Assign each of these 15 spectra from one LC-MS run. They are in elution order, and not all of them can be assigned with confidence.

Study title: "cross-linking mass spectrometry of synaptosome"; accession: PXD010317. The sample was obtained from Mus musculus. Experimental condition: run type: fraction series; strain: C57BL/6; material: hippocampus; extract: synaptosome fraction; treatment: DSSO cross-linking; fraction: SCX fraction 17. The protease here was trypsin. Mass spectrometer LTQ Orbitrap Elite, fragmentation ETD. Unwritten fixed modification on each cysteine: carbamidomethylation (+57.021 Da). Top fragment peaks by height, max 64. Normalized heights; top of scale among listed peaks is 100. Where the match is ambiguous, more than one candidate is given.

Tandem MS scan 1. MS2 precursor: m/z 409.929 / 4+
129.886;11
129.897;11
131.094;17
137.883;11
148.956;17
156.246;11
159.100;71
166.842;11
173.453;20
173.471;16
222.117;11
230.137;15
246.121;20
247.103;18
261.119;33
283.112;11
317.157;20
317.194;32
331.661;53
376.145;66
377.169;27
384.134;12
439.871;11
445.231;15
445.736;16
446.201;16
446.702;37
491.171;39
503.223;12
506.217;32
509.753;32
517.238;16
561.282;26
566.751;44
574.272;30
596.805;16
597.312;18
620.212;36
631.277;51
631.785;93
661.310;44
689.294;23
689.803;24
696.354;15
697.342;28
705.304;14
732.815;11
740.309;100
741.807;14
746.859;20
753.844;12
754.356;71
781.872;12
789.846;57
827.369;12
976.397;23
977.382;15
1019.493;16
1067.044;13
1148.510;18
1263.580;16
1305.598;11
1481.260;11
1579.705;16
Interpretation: DQDDEEARREM[Oxidation]AR, probability 99%
Protein's organism: Mus musculus
Annotated peaks: 159.100 (z1); 230.137 (z2); 377.169 (z3); 506.217 (z4); 331.661 (z5++); 445.231 (z7++); 509.753 (z8++); 574.272 (z9++); 631.785 (z10++); 689.294 (z11++); 261.119 (c2); 376.145 (c3); 491.171 (c4); 620.212 (c5); 976.397 (c8); 566.751 (c9++); 631.277 (c10++); 740.309 (c12++); 1263.580 (z10+H); 445.736 (z7++ iso1)

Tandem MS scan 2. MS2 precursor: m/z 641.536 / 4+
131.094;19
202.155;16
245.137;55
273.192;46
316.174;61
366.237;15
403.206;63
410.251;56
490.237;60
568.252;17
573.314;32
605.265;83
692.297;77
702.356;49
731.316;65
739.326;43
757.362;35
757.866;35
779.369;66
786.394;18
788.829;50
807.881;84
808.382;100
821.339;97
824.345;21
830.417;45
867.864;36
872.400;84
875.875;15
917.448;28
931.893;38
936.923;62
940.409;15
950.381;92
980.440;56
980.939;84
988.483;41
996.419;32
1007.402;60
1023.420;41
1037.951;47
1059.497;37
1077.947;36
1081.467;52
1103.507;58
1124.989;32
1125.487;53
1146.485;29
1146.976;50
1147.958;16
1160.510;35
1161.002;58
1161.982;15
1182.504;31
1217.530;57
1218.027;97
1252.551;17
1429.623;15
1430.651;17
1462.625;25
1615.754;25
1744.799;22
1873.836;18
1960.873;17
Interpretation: AIAHYEQSADYYKGEESNSSANK picked at isotope +1, probability 90%
Annotated peaks: 131.094 (z1); 245.137 (z2); 316.174 (z3); 403.206 (z4); 490.237 (z5); 202.155 (c2); 273.192 (c3); 410.251 (c4); 573.314 (c5); 702.356 (c6); 830.417 (c7); 917.448 (c8); 988.483 (c9); 1103.507 (c10); 779.369 (c13++); 807.881 (c14++); 872.400 (c15++); 936.923 (c16++); 980.440 (c17++); 808.382 (c14++ iso1); 980.939 (c17++ iso1)

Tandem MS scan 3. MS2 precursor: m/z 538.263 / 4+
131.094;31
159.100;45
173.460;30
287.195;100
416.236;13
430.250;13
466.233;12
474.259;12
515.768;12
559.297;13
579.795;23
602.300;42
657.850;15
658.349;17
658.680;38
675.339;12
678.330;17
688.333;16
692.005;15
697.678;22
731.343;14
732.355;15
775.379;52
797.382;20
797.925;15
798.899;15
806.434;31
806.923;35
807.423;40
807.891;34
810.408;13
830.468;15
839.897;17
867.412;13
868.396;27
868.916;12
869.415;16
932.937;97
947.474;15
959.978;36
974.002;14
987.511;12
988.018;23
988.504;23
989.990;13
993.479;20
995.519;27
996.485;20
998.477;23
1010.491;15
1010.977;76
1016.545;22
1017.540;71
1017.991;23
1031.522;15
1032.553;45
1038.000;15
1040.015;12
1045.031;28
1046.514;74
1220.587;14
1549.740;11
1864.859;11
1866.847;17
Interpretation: AANREENEIM[Oxidation]PPDHLNGVK, probability 90%
Protein's organism: Mus musculus
Annotated peaks: 131.094 (z1); 675.339 (z12++); 732.355 (z13++); 996.485 (z17++); 430.250 (c4); 559.297 (c5); 688.333 (c6); 1864.859 (c16); 932.937 (c16++); 1010.977 (c18++); 159.100 (c2-H)

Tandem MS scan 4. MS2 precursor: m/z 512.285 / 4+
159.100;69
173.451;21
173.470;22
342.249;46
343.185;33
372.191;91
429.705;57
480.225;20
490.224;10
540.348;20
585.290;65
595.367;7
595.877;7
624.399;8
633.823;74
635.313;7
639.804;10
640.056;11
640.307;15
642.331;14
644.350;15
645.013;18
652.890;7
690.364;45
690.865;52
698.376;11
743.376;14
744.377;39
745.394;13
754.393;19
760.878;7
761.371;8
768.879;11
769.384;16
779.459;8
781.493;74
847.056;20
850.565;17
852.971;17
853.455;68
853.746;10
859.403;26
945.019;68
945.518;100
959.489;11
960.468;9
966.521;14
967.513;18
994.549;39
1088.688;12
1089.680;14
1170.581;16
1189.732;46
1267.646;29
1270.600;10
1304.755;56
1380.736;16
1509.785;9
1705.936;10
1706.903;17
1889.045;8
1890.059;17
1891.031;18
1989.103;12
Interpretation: VKPTPQLLPPTDRPM[Oxidation]SPR, probability 99%
Protein's organism: Mus musculus
Annotated peaks: 159.100 (z1); 343.185 (z3); 490.224 (z4); 743.376 (z6); 372.191 (z6++); 429.705 (z7++); 480.225 (z8++); 633.823 (z11++); 690.364 (z12++); 754.393 (z13++); 853.455 (z15++); 644.350 (z17+++); 342.249 (c3); 540.348 (c5); 781.493 (c7); 1088.688 (c10); 1189.732 (c11); 595.367 (c11++); 1304.755 (c12); 652.890 (c12++); 779.459 (c14++); 852.971 (c15++); 1889.045 (c17); 945.019 (c17++); 744.377 (z6+H); 1267.646 (z11+H); 1380.736 (z12+H); 690.865 (z12++ iso1); 945.518 (c17++ iso1)

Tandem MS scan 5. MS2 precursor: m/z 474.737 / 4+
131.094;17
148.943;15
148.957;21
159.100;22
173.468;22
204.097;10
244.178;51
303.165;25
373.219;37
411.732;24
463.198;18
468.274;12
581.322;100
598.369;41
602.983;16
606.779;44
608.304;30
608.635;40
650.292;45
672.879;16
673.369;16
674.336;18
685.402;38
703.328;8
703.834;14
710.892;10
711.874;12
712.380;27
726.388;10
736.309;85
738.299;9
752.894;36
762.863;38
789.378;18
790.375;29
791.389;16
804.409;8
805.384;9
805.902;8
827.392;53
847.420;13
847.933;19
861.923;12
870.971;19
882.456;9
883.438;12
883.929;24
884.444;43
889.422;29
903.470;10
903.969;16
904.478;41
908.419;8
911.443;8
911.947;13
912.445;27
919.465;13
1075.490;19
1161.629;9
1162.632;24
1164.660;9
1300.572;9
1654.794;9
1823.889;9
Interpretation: GEVCCIEPLHSKPELK, probability 99%
Protein's organism: Mus musculus
Annotated peaks: 131.094 (z1); 244.178 (z2); 373.219 (z3); 598.369 (z5); 685.402 (z6); 411.732 (z7++); 468.274 (z8++); 1161.629 (z10); 581.322 (z10++); 847.420 (z14++); 911.947 (z15++); 608.304 (z15+++); 204.097 (c2); 303.165 (c3); 463.198 (c4); 736.309 (c6); 1075.490 (c9); 606.779 (c10++); 650.292 (c11++); 762.863 (c13++); 827.392 (c14++); 883.929 (c15++); 1823.889 (z15+H); 608.635 (z15+++ iso1); 912.445 (z15++ iso1)

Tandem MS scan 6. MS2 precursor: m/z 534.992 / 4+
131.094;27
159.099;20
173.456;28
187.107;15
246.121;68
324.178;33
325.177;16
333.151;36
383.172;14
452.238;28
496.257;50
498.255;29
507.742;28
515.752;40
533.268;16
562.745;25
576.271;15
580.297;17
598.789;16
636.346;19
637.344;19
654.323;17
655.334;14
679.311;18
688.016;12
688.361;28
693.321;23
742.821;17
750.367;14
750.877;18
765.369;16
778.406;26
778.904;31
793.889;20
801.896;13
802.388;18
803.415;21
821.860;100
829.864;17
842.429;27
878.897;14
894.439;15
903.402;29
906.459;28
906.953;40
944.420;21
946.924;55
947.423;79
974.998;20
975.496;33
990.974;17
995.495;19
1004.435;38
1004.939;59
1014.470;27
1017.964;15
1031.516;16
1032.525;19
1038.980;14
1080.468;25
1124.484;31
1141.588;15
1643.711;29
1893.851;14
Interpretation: SFMISADM[Oxidation]AHAVHPNYSDK, probability 90%
Annotated peaks: 131.094 (z1); 246.121 (z2); 333.151 (z3); 1014.470 (z9); 507.742 (z9++); 576.271 (z10++); 742.821 (z13++); 821.860 (z15++); 383.172 (c3); 496.257 (c4); 654.323 (c6); 1124.484 (c10); 562.745 (c10++); 903.402 (c16++); 946.924 (c17++); 1004.435 (c18++); 1643.711 (z15+H); 947.423 (c17++ iso1); 1004.939 (c18++ iso1)

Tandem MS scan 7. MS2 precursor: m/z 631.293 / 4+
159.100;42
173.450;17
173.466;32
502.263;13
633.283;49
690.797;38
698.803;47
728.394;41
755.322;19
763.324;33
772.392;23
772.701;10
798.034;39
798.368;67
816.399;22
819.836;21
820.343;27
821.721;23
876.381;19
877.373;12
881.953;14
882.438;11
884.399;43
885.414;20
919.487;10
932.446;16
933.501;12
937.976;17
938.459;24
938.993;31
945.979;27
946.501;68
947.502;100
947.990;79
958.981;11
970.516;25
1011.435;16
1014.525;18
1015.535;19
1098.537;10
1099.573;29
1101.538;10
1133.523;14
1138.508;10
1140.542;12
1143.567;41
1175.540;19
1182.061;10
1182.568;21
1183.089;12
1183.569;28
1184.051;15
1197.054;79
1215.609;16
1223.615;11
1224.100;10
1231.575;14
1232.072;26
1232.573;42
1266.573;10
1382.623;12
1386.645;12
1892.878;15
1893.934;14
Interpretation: NEIQNRLEEDQEDM[Oxidation]NELMKK, probability 45%; else NEIQNRLEEDQEDMNELM[Oxidation]KK, probability 40%
Protein's organism: Mus musculus
Annotated peaks, taking the likeliest candidate: 633.283 (z10++); 690.797 (z11++); 755.322 (z12++); 819.836 (z13++); 876.381 (z14++); 798.034 (z19+++); 502.263 (c4); 772.392 (c6); 1014.525 (c8); 1143.567 (c9); 1386.645 (c11); 1197.054 (c19++); 798.368 (c19+++); 1138.508 (z9+H); 1266.573 (z10+H); 820.343 (z13++ iso1); 1015.535 (c8 iso1)

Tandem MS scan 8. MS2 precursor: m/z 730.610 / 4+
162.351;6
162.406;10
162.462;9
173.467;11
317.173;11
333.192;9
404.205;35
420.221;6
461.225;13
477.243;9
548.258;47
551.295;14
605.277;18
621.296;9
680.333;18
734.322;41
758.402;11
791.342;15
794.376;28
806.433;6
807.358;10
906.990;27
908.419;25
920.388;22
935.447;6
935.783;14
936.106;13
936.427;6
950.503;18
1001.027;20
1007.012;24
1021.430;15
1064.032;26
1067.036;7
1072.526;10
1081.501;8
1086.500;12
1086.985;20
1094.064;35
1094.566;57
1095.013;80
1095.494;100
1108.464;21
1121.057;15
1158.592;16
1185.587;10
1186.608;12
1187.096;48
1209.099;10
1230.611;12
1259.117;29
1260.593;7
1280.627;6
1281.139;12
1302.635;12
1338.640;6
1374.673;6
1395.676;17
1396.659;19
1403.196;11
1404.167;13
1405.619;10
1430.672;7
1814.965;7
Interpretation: VEAHPENNRPIIQIPSSTEGEGSGSWK, probability 99%
Protein's organism: Mus musculus
Annotated peaks: 333.192 (y2); 420.221 (y3); 477.243 (y4); 621.296 (y6); 807.358 (y8); 317.173 (z2); 404.205 (z3); 461.225 (z4); 548.258 (z5); 605.277 (z6); 734.322 (z7); 791.342 (z8); 920.388 (z9); 1021.430 (z10); 1108.464 (z11); 1405.619 (z14); 1007.012 (z19++); 1064.032 (z20++); 1121.057 (z21++); 1185.587 (z22++); 935.447 (z26+++); 551.295 (c5); 680.333 (c6); 794.376 (c7); 908.419 (c8); 758.402 (c13++); 906.990 (c16++); 950.503 (c17++); 1001.027 (c18++); 1094.064 (c20++); 1158.592 (c21++); 1187.096 (c22++); 1230.611 (c23++); 1259.117 (c24++); 1302.635 (c25++); 1395.676 (c26++); 935.783 (z26+++ iso1); 1094.566 (c20++ iso1)

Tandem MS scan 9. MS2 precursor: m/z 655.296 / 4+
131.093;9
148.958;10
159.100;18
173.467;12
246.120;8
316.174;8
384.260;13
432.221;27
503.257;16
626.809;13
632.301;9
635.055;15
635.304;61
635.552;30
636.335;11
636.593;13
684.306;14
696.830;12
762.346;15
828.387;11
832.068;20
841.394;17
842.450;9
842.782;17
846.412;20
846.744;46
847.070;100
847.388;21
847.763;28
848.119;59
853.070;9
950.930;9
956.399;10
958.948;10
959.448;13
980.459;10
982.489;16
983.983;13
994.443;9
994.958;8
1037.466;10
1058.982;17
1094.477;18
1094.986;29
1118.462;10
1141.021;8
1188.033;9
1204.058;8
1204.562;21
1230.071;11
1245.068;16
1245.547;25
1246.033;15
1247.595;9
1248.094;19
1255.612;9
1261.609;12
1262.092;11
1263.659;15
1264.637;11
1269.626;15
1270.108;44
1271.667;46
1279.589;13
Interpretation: GIPVMGHSEGICHMYVDSEASVDK, probability 90%
Protein's organism: Mus musculus
Annotated peaks: 131.093 (z1); 246.120 (z2); 432.221 (z4); 503.257 (z5); 632.301 (z6); 1118.462 (z20++); 384.260 (c4); 982.489 (c10); 1255.612 (c12); 696.830 (c13++); 762.346 (c14++); 950.930 (c17++); 994.443 (c18++); 1058.982 (c19++); 1094.477 (c20++); 1245.068 (c23++); 1094.986 (c20++ iso1)

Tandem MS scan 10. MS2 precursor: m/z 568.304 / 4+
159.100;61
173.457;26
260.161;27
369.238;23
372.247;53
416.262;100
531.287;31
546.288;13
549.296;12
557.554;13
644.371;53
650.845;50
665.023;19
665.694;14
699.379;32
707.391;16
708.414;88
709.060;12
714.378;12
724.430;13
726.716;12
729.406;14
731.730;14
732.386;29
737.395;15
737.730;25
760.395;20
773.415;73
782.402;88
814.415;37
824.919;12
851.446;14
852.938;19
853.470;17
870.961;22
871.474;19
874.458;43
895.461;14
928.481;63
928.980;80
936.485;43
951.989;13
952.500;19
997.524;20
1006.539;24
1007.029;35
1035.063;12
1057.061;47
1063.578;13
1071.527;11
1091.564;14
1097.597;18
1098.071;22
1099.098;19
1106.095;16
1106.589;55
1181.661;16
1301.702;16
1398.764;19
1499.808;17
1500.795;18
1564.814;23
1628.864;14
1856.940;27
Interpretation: EIRDIETLPPNMHEPIIPR, probability 99%
Protein's organism: Mus musculus
Annotated peaks: 159.100 (z1); 369.238 (z3); 708.414 (z6); 699.379 (z12++); 814.415 (z14++); 870.961 (z15++); 928.481 (z16++); 1006.539 (z17++); 709.060 (z18+++); 260.161 (c2); 416.262 (c3); 531.287 (c4); 644.371 (c5); 773.415 (c6); 874.458 (c7); 1181.661 (c10); 782.402 (c13++); 895.461 (c15++); 951.989 (c16++); 1057.061 (c18++); 1091.564 (z9+H); 1398.764 (z12+H); 1499.808 (z13+H); 928.980 (z16++ iso1)

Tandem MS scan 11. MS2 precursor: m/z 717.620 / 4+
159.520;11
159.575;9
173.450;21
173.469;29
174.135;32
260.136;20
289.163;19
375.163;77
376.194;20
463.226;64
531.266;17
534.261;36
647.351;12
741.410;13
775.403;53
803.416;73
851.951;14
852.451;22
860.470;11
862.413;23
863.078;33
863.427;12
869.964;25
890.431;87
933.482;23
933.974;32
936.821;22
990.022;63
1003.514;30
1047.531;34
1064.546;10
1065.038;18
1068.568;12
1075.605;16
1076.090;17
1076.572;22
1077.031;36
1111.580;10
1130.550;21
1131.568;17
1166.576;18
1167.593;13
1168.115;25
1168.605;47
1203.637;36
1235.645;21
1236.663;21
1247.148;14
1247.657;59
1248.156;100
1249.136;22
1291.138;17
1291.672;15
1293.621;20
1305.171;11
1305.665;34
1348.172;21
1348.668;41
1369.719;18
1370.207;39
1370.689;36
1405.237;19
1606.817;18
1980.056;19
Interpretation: RDSSALQDLYIPPPPAEPYIPRDEK, probability 99%
Protein's organism: Mus musculus
Annotated peaks: 260.136 (z2); 375.163 (z3); 531.266 (z4); 741.410 (z6); 1130.550 (z9); 851.951 (z15++); 933.482 (z16++); 990.022 (z17++); 1047.531 (z18++); 1111.580 (z19++); 1168.115 (z20++); 1203.637 (z21++); 1247.148 (z22++); 1348.172 (z24++); 174.135 (c1); 289.163 (c2); 376.194 (c3); 463.226 (c4); 534.261 (c5); 647.351 (c6); 775.403 (c7); 890.431 (c8); 1003.514 (c9); 1166.576 (c10); 869.964 (c16++); 1064.546 (c19++); 1247.657 (c22++); 1305.171 (c23++); 1369.719 (c24++); 1131.568 (z9+H); 1980.056 (z17+H); 852.451 (z15++ iso1); 1248.156 (c22++ iso1); 1348.668 (z24++ iso1)

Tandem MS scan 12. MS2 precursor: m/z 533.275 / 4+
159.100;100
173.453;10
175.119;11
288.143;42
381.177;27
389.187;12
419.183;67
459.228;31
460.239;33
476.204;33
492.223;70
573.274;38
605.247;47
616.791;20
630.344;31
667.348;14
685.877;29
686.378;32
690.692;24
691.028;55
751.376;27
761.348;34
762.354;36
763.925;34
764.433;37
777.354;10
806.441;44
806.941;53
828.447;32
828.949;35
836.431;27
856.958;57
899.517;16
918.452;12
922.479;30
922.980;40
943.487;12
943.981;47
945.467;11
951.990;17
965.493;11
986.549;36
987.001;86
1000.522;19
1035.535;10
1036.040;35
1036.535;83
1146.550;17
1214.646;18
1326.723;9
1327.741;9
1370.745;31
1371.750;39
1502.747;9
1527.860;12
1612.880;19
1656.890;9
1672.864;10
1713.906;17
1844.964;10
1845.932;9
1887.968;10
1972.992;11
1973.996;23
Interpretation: DLDVAVLVGSMPRREGMER, probability 99%
Protein's organism: Mus musculus
Annotated peaks: 175.119 (y1); 492.223 (y4); 159.100 (z1); 288.143 (z2); 419.183 (z3); 476.204 (z4); 605.247 (z5); 761.348 (z6); 381.177 (z6++); 459.228 (z7++); 573.274 (z9++); 616.791 (z10++); 751.376 (z13++); 836.431 (z15++); 460.239 (c4); 630.344 (c6); 899.517 (c9); 986.549 (c10); 1214.646 (c12); 1370.745 (c13); 685.877 (c13++); 763.925 (c14++); 828.447 (c15++); 856.958 (c16++); 922.479 (c17++); 1972.992 (c18); 987.001 (c18++); 762.354 (z6+H); 918.452 (z7+H); 1146.550 (z9+H); 1502.747 (z13+H); 1672.864 (z15+H); 686.378 (c13++ iso1); 764.433 (c14++ iso1); 828.949 (c15++ iso1); 922.980 (c17++ iso1); 1371.750 (c13 iso1); 1973.996 (c18 iso1)

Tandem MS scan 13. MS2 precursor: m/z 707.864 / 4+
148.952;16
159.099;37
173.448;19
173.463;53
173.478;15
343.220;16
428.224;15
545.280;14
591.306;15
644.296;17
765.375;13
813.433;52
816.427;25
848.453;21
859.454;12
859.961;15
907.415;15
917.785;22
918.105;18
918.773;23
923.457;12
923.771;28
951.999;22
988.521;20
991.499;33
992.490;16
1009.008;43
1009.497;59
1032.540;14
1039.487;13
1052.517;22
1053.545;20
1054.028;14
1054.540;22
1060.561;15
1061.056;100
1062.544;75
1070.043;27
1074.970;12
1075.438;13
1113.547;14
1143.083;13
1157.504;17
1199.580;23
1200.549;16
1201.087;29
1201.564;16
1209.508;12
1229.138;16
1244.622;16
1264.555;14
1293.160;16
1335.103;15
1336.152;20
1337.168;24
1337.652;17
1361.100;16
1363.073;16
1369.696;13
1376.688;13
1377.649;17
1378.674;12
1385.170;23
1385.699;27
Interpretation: EVQWPRDSPSAVDTVPLSRFDSALR, probability 90%
Protein's organism: Mus musculus
Annotated peaks: 159.099 (z1); 343.220 (z3); 545.280 (z5); 848.453 (z7); 859.454 (z16++); 1009.008 (z19++); 813.433 (c6); 1199.580 (c10); 1369.696 (c12); 991.499 (c18++); 1143.083 (c20++); 859.961 (z16++ iso1)

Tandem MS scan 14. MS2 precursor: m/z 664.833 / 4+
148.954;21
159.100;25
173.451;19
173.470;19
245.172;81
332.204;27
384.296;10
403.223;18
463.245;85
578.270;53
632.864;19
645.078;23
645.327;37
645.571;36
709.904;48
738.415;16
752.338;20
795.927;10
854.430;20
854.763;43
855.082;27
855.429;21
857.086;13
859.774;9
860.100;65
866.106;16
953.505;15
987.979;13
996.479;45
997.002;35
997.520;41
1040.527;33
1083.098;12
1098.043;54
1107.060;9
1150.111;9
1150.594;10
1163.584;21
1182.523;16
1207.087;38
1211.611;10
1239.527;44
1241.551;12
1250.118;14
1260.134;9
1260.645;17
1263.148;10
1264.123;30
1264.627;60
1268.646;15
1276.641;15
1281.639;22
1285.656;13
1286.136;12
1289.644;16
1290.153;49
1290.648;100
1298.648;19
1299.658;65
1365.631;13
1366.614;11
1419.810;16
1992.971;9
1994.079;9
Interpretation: ARSMDSSDLSDGAVTLQEYLELKK, probability 90%
Protein's organism: Mus musculus
Annotated peaks: 709.904 (z12++); 738.415 (z13++); 795.927 (z14++); 953.505 (z17++); 1040.527 (z19++); 1098.043 (z20++); 1207.087 (z22++); 857.086 (z23+++); 245.172 (c2); 332.204 (c3); 463.245 (c4); 578.270 (c5); 752.338 (c7); 1239.527 (c12); 1264.123 (c23++); 1419.810 (z12+H); 1264.627 (c23++ iso1)

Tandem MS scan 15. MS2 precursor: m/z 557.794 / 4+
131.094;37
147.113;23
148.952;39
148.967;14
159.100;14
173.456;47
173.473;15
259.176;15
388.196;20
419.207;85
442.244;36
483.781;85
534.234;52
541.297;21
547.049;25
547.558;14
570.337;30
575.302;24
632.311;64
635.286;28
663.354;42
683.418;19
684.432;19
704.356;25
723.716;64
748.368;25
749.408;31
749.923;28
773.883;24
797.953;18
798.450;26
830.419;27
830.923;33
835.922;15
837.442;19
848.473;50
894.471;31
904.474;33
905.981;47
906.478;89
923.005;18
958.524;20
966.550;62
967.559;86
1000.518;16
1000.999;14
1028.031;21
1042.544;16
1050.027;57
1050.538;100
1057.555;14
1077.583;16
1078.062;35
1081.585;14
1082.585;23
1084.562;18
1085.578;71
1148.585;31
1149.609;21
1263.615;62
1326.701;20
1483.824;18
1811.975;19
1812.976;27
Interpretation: QLCDTLRFPDWPIKDPVK, probability 99%
Protein's organism: Mus musculus
Annotated peaks: 147.113 (y1); 131.094 (z1); 442.244 (z4); 570.337 (z5); 683.418 (z6); 966.550 (z8); 483.781 (z8++); 1081.585 (z9); 541.297 (z9++); 663.354 (z11++); 797.953 (z13++); 848.473 (z14++); 905.981 (z15++); 1042.544 (z17++); 259.176 (c2); 419.207 (c3); 534.234 (c4); 635.286 (c5); 748.368 (c6); 904.474 (c7); 1148.585 (c9); 1263.615 (c10); 632.311 (c10++); 773.883 (c12++); 830.419 (c13++); 894.471 (c14++); 1000.518 (c16++); 1050.027 (c17++); 684.432 (z6+H); 967.559 (z8+H); 1082.585 (z9+H); 1811.975 (z15+H); 798.450 (z13++ iso1); 830.923 (c13++ iso1); 906.478 (z15++ iso1); 1812.976 (z15+H iso1)